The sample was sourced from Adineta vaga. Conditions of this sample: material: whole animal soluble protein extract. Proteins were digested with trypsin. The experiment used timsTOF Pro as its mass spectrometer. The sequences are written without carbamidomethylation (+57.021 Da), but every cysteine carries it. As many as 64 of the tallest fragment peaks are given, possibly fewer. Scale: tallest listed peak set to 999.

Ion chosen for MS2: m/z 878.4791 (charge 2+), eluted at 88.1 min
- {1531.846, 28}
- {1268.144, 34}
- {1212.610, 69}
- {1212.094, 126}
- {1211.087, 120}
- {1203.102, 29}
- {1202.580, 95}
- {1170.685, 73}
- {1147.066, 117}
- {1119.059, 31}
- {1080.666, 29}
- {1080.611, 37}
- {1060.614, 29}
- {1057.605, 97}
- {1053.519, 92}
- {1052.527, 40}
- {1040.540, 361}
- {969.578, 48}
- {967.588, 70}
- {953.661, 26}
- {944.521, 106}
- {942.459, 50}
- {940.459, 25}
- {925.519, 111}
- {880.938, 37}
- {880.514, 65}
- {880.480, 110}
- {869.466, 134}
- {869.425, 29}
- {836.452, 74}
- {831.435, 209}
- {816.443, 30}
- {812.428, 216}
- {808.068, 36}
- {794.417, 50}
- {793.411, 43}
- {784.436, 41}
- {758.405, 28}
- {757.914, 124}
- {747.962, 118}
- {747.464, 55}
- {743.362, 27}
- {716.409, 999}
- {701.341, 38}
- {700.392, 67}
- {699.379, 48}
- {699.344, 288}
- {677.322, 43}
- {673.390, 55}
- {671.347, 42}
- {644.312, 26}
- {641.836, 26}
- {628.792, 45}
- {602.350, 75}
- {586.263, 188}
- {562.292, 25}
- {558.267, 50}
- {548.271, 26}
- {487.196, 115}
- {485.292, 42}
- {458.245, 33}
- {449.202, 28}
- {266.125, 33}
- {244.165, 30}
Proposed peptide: HSFDVLIIDPPFLSR
Posterior probability: 99%
Modified residues: none | Molecular formula: C83H126N20O22 | Explained intensity: 59% | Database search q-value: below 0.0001 | Measured neutral mass: 1754.944 Da | Order not fixed by the main ion series: H1-S2, F3-D4, P10-R15
Explained peaks:
- {1531.846, 28} [y13]
- {1268.144, 34} [n/a]
- {1212.610, 69} [n/a]
- {1212.094, 126} [n/a]
- {1211.087, 120} [n/a]
- {1203.102, 29} [n/a]
- {1202.580, 95} [n/a]
- {1170.685, 73} [y10]
- {1147.066, 117} [n/a]
- {1119.059, 31} [n/a]
- {1080.666, 29} [n/a]
- {1080.611, 37} [n/a]
- {1060.614, 29} [n/a]
- {1057.605, 97} [y9]
- {1053.519, 92} [n/a]
- {1052.527, 40} [n/a]
- {1040.540, 361} [b9]
- {969.578, 48} [n/a]
- {967.588, 70} [n/a]
- {953.661, 26} [n/a]
- {944.521, 106} [y8]
- {942.459, 50} [n/a]
- {940.459, 25} [n/a]
- {925.519, 111} [b8]
- {880.938, 37} [n/a]
- {880.514, 65} [n/a]
- {880.480, 110} [n/a]
- {869.466, 134} [precursor-H2O^2]
- {869.425, 29} [n/a]
- {836.452, 74} [n/a]
- {831.435, 209} [y7]
- {816.443, 30} [n/a]
- {812.428, 216} [b7]
- {808.068, 36} [n/a]
- {794.417, 50} [b7-H2O]
- {793.411, 43} [n/a]
- {784.436, 41} [a7]
- {758.405, 28} [n/a]
- {757.914, 124} [y13-NH3^2]
- {747.962, 118} [n/a]
- {747.464, 55} [n/a]
- {743.362, 27} [n/a]
- {716.409, 999} [y6]
- {701.341, 38} [n/a]
- {700.392, 67} [n/a]
- {699.379, 48} [y6-NH3]
- {699.344, 288} [b6]
- {677.322, 43} [n/a]
- {673.390, 55} [n/a]
- {671.347, 42} [a6]
- {644.312, 26} [n/a]
- {641.836, 26} [n/a]
- {628.792, 45} [n/a]
- {602.350, 75} [n/a]
- {586.263, 188} [b5]
- {562.292, 25} [n/a]
- {558.267, 50} [a5]
- {548.271, 26} [n/a]
- {487.196, 115} [b4]
- {485.292, 42} [n/a]
- {458.245, 33} [n/a]
- {449.202, 28} [int SFDV]
- {266.125, 33} [n/a]
- {244.165, 30} [n/a]